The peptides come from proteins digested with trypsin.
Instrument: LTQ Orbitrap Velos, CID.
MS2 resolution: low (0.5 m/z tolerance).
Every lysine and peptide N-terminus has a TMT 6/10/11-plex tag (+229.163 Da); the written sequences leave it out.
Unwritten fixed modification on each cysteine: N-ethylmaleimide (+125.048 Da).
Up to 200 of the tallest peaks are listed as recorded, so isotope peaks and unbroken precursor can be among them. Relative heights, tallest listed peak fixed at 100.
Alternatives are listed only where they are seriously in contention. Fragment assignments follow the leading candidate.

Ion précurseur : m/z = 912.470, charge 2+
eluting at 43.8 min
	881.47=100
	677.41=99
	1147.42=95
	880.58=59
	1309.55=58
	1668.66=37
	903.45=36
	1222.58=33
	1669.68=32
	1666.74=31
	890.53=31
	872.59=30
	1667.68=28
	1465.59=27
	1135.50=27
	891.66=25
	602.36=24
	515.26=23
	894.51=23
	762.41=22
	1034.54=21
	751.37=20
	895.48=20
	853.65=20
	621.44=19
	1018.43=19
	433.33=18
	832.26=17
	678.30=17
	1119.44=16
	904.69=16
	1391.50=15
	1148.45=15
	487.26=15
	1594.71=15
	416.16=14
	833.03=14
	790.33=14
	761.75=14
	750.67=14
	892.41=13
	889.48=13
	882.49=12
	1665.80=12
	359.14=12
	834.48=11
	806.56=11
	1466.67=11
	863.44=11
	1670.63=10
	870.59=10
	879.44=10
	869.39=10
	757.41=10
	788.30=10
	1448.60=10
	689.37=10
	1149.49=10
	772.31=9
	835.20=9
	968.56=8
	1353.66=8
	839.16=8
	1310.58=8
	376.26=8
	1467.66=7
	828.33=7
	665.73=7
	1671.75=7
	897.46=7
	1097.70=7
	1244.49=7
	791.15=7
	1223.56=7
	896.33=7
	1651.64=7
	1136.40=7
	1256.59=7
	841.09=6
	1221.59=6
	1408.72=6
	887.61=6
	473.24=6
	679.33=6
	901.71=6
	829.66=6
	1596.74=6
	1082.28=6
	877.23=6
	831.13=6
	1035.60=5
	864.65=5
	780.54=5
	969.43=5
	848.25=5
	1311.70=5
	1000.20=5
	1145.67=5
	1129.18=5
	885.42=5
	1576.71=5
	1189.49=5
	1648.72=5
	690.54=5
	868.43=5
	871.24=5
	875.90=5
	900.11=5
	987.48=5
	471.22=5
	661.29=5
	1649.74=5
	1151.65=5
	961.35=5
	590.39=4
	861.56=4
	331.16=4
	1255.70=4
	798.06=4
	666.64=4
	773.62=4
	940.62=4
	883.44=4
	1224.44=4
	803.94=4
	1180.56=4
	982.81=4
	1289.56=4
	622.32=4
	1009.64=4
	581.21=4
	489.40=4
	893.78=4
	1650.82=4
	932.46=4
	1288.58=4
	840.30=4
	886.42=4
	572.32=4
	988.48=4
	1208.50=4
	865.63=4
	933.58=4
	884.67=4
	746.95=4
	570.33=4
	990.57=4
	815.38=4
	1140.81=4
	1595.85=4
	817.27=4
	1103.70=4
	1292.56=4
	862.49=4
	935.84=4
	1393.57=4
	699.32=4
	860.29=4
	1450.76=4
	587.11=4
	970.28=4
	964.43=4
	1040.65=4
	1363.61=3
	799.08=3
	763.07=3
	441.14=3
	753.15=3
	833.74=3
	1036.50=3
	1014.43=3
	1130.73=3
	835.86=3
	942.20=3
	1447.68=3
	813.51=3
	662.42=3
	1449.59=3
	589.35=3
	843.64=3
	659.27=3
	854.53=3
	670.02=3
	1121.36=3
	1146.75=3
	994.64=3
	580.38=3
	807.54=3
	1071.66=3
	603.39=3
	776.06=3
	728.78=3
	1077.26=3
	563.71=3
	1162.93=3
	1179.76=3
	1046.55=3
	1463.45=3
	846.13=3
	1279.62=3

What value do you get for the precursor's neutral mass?
Result 1822.925 Da; calc: (m/z − 1.00728) × 2.

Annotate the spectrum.
677.41 = y4, 1147.42 = b8, 1309.55 = y9, 903.45 = precursor-H2O^2, 1222.58 = y8, 1465.59 = y11, 1135.50 = y7, 602.36 = b4, 515.26 = b3, 762.41 = a6, 1034.54 = y6, 1018.43 = b7, 433.33 = y2, 678.30 = y4 M+1, 1119.44 = a8, 1148.45 = b8 M+1, 487.26 = a3, 416.16 = b2, 790.33 = b6, 359.14 = b1, 806.56 = y5, 1466.67 = y11 M+1, 1448.60 = b11, 689.37 = b5, 772.31 = b6-H2O, 1310.58 = y9 M+1, 376.26 = y1, 1244.49 = b9, 791.15 = b6 M+1, 1223.56 = y8 M+1, 1136.40 = y7 M+1, 1408.72 = y10, 1035.60 = y6 M+1, 690.54 = b5 M+1, 661.29 = a5, 331.16 = a1, 1292.56 = y9-NH3, 1447.68 = y11-H2O, 1449.59 = b11 M+1, 580.38 = y3, 807.54 = y5 M+1, 603.39 = b4 M+1

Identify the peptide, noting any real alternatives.
EGVSSTCEPFGK [0.99]